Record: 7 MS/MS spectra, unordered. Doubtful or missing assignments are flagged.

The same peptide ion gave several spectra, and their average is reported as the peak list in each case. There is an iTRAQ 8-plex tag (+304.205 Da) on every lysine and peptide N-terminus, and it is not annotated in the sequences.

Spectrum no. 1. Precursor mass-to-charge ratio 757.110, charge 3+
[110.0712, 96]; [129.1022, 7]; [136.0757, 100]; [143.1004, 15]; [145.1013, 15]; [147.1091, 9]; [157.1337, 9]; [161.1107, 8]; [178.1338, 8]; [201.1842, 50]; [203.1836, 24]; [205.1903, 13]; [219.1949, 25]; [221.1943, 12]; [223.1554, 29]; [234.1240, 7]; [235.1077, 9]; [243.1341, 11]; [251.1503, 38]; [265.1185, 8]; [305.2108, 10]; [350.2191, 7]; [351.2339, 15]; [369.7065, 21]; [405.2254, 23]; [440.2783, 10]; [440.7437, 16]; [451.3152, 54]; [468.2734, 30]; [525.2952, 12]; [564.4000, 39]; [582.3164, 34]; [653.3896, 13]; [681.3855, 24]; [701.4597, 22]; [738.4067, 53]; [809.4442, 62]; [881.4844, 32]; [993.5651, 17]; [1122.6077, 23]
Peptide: YGGVGAAIEYAVLHLK
Reliability: very high
Next best: none found
Matched peaks:
[110.0712, 96] <imm. H>; [129.1022, 7] <none>; [136.0757, 100] <imm. Y>; [143.1004, 15] <none>; [145.1013, 15] <none>; [147.1091, 9] <none>; [157.1337, 9] <none>; [161.1107, 8] <none>; [178.1338, 8] <none>; [201.1842, 50] <none>; [203.1836, 24] <none>; [205.1903, 13] <none>; [219.1949, 25] <none>; [221.1943, 12] <none>; [223.1554, 29] <int. LH-CO>; [234.1240, 7] <none>; [235.1077, 9] <int. YA>; [243.1341, 11] <int. IE>; [251.1503, 38] <int. LH>; [265.1185, 8] <none>; [305.2108, 10] <tag ion>; [350.2191, 7] <int. VLH>; [351.2339, 15] <y3++>; [369.7065, 21] <none>; [405.2254, 23] <none>; [440.2783, 10] <a1>; [440.7437, 16] <none>; [451.3152, 54] <y1>; [468.2734, 30] <b1>; [525.2952, 12] <b2>; [564.4000, 39] <y2>; [582.3164, 34] <b3>; [653.3896, 13] <a4>; [681.3855, 24] <b4>; [701.4597, 22] <y3>; [738.4067, 53] <b5>; [809.4442, 62] <b6>; [881.4844, 32] <none>; [993.5651, 17] <b8>; [1122.6077, 23] <b9>

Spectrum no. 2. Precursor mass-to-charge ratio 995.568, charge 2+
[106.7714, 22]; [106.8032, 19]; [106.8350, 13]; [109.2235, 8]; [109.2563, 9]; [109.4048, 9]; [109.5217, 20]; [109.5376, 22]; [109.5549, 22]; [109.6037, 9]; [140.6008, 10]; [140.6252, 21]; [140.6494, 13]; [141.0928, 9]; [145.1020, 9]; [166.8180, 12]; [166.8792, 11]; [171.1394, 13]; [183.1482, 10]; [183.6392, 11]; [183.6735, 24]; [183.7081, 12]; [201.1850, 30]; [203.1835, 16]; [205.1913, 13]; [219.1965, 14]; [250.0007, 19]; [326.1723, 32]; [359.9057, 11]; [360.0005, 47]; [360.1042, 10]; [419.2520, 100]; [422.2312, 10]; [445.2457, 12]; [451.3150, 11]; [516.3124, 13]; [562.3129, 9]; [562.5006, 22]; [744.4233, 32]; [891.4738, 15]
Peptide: NPIDFVLGFMTK
Reliability: high
Next best: none found
Matched peaks:
[106.7714, 22] <none>; [106.8032, 19] <none>; [106.8350, 13] <none>; [109.2235, 8] <none>; [109.2563, 9] <none>; [109.4048, 9] <none>; [109.5217, 20] <none>; [109.5376, 22] <none>; [109.5549, 22] <none>; [109.6037, 9] <none>; [140.6008, 10] <none>; [140.6252, 21] <none>; [140.6494, 13] <none>; [141.0928, 9] <none>; [145.1020, 9] <none>; [166.8180, 12] <none>; [166.8792, 11] <none>; [171.1394, 13] <none>; [183.1482, 10] <none>; [183.6392, 11] <none>; [183.6735, 24] <none>; [183.7081, 12] <none>; [201.1850, 30] <none>; [203.1835, 16] <none>; [205.1913, 13] <none>; [219.1965, 14] <none>; [250.0007, 19] <none>; [326.1723, 32] <int. PID>; [359.9057, 11] <none>; [360.0005, 47] <none>; [360.1042, 10] <none>; [419.2520, 100] <b1>; [422.2312, 10] <none>; [445.2457, 12] <none>; [451.3150, 11] <y1>; [516.3124, 13] <b2>; [562.3129, 9] <none>; [562.5006, 22] <none>; [744.4233, 32] <b4>; [891.4738, 15] <b5>

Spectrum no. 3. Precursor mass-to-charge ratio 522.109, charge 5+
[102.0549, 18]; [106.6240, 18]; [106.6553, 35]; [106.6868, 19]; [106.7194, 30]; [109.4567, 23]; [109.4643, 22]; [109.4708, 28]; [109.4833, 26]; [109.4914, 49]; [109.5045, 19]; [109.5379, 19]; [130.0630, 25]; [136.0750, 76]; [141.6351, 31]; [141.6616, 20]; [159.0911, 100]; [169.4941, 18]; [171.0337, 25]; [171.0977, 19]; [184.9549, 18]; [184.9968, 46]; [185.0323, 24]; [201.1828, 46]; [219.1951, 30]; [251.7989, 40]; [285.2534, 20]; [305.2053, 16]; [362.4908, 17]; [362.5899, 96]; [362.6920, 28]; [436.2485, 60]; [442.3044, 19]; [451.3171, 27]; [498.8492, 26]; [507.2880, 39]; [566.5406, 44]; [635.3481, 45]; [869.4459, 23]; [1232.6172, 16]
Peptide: MAQYAAELWELLKK
Reliability: very high
Next best: none found
Matched peaks:
[102.0549, 18] <imm. E>; [106.6240, 18] <none>; [106.6553, 35] <none>; [106.6868, 19] <none>; [106.7194, 30] <none>; [109.4567, 23] <none>; [109.4643, 22] <none>; [109.4708, 28] <none>; [109.4833, 26] <none>; [109.4914, 49] <none>; [109.5045, 19] <none>; [109.5379, 19] <none>; [130.0630, 25] <none>; [136.0750, 76] <imm. Y>; [141.6351, 31] <none>; [141.6616, 20] <none>; [159.0911, 100] <imm. W>; [169.4941, 18] <none>; [171.0337, 25] <none>; [171.0977, 19] <none>; [184.9549, 18] <none>; [184.9968, 46] <none>; [185.0323, 24] <none>; [201.1828, 46] <none>; [219.1951, 30] <none>; [251.7989, 40] <none>; [285.2534, 20] <none>; [305.2053, 16] <none>; [362.4908, 17] <none>; [362.5899, 96] <none>; [362.6920, 28] <none>; [436.2485, 60] <b1>; [442.3044, 19] <y2++>; [451.3171, 27] <y1>; [498.8492, 26] <y3++>; [507.2880, 39] <b2>; [566.5406, 44] <none>; [635.3481, 45] <b3>; [869.4459, 23] <b5>; [1232.6172, 16] <none>

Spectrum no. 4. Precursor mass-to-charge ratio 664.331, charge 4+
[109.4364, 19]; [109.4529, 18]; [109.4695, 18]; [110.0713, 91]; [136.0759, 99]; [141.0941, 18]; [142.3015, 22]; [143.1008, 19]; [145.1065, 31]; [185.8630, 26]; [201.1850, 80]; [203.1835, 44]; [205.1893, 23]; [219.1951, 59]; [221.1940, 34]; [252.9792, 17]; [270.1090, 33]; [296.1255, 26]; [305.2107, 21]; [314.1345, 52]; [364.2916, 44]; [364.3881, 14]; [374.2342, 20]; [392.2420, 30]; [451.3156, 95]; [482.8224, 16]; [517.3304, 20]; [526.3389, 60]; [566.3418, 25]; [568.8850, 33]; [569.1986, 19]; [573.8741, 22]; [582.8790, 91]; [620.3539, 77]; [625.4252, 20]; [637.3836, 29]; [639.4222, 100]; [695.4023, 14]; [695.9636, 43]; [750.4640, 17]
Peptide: SLDYGANFSHMLGFDDEK
Reliability: low
Next best: none found
Matched peaks:
[109.4364, 19] <none>; [109.4529, 18] <none>; [109.4695, 18] <none>; [110.0713, 91] <imm. H>; [136.0759, 99] <imm. Y>; [141.0941, 18] <none>; [142.3015, 22] <none>; [143.1008, 19] <none>; [145.1065, 31] <none>; [185.8630, 26] <none>; [201.1850, 80] <none>; [203.1835, 44] <none>; [205.1893, 23] <none>; [219.1951, 59] <none>; [221.1940, 34] <none>; [252.9792, 17] <none>; [270.1090, 33] <none>; [296.1255, 26] <none>; [305.2107, 21] <tag ion>; [314.1345, 52] <none>; [364.2916, 44] <none>; [364.3881, 14] <none>; [374.2342, 20] <none>; [392.2420, 30] <b1>; [451.3156, 95] <y1>; [482.8224, 16] <none>; [517.3304, 20] <none>; [526.3389, 60] <none>; [566.3418, 25] <none>; [568.8850, 33] <none>; [569.1986, 19] <none>; [573.8741, 22] <none>; [582.8790, 91] <none>; [620.3539, 77] <b3>; [625.4252, 20] <none>; [637.3836, 29] <none>; [639.4222, 100] <none>; [695.4023, 14] <y3>; [695.9636, 43] <none>; [750.4640, 17] <none>

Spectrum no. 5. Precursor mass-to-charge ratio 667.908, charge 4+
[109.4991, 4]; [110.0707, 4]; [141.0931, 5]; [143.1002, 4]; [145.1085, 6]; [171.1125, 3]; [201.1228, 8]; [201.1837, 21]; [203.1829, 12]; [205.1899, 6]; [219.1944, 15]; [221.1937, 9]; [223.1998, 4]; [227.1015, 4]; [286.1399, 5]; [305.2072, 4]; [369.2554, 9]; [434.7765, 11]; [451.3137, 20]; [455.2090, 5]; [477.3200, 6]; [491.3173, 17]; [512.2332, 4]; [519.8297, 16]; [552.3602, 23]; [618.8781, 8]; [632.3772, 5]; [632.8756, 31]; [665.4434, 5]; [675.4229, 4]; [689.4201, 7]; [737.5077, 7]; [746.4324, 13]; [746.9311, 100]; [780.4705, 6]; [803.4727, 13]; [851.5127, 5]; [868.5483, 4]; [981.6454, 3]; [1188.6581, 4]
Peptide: KMLGPEIDLIVADITK
Reliability: very high
Next best: none found
Matched peaks:
[109.4991, 4] <none>; [110.0707, 4] <none>; [141.0931, 5] <none>; [143.1002, 4] <none>; [145.1085, 6] <none>; [171.1125, 3] <int. LG>; [201.1228, 8] <none>; [201.1837, 21] <none>; [203.1829, 12] <none>; [205.1899, 6] <none>; [219.1944, 15] <none>; [221.1937, 9] <none>; [223.1998, 4] <none>; [227.1015, 4] <int. PE>; [286.1399, 5] <int. VAD>; [305.2072, 4] <tag ion>; [369.2554, 9] <b1++>; [434.7765, 11] <b2++>; [451.3137, 20] <y1>; [455.2090, 5] <int. PEID>; [477.3200, 6] <none>; [491.3173, 17] <b3++>; [512.2332, 4] <none>; [519.8297, 16] <b4++>; [552.3602, 23] <y2>; [618.8781, 8] <none>; [632.3772, 5] <none>; [632.8756, 31] <b6++>; [665.4434, 5] <y3>; [675.4229, 4] <none>; [689.4201, 7] <b7++>; [737.5077, 7] <b1>; [746.4324, 13] <none>; [746.9311, 100] <b8++>; [780.4705, 6] <y4>; [803.4727, 13] <b9++>; [851.5127, 5] <y5>; [868.5483, 4] <b2>; [981.6454, 3] <none>; [1188.6581, 4] <none>

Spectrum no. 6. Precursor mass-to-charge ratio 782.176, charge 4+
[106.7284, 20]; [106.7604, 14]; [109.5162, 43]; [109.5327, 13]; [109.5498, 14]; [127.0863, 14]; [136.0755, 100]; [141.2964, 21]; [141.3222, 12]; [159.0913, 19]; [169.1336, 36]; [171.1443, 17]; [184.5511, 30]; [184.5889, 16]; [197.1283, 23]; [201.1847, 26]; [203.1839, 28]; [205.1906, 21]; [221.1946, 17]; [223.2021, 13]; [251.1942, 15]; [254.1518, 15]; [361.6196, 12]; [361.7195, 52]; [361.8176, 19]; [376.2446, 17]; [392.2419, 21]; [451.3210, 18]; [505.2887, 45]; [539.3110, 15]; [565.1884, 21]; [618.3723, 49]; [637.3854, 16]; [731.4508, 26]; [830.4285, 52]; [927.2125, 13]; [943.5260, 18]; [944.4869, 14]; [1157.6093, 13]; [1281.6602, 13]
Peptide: SFFSGLVDYIVSGPVVAM(+15.99)IWEGK
Reliability: moderate
Next best: SFFSGLVDYIVSGPVVAMIW(+15.99)EGK (very low)
The site of the modification is ambiguous.
Matched peaks, taking the likeliest candidate:
[106.7284, 20] <none>; [106.7604, 14] <none>; [109.5162, 43] <none>; [109.5327, 13] <none>; [109.5498, 14] <none>; [127.0863, 14] <none>; [136.0755, 100] <imm. Y>; [141.2964, 21] <none>; [141.3222, 12] <none>; [159.0913, 19] <imm. W>; [169.1336, 36] <none>; [171.1443, 17] <none>; [184.5511, 30] <none>; [184.5889, 16] <none>; [197.1283, 23] <none>; [201.1847, 26] <none>; [203.1839, 28] <none>; [205.1906, 21] <none>; [221.1946, 17] <none>; [223.2021, 13] <none>; [251.1942, 15] <none>; [254.1518, 15] <int. GPV>; [361.6196, 12] <none>; [361.7195, 52] <none>; [361.8176, 19] <none>; [376.2446, 17] <none>; [392.2419, 21] <b1>; [451.3210, 18] <y1>; [505.2887, 45] <none>; [539.3110, 15] <b2>; [565.1884, 21] <none>; [618.3723, 49] <none>; [637.3854, 16] <y3>; [731.4508, 26] <none>; [830.4285, 52] <b5>; [927.2125, 13] <none>; [943.5260, 18] <b6>; [944.4869, 14] <none>; [1157.6093, 13] <b8>; [1281.6602, 13] <none>

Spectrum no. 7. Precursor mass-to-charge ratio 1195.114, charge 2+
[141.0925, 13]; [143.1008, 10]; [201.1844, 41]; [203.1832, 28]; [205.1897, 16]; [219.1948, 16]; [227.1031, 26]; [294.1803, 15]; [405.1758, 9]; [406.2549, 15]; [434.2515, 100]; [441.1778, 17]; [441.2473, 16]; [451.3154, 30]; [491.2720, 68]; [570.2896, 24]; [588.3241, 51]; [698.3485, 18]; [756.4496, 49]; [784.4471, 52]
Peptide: EGPPVFEQPEMTYEK
Reliability: high
Next best: none found
Matched peaks:
[141.0925, 13] <none>; [143.1008, 10] <none>; [201.1844, 41] <none>; [203.1832, 28] <none>; [205.1897, 16] <none>; [219.1948, 16] <none>; [227.1031, 26] <int. PE>; [294.1803, 15] <int. PPV>; [405.1758, 9] <int. FEQ>; [406.2549, 15] <a1>; [434.2515, 100] <b1>; [441.1778, 17] <none>; [441.2473, 16] <int. PPVF>; [451.3154, 30] <y1>; [491.2720, 68] <b2>; [570.2896, 24] <int. PPVFE>; [588.3241, 51] <b3>; [698.3485, 18] <int. PPVFEQ>; [756.4496, 49] <a5>; [784.4471, 52] <b5>

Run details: Sample source (organism): Arabidopsis thaliana. Peptide fragmentation: HCD.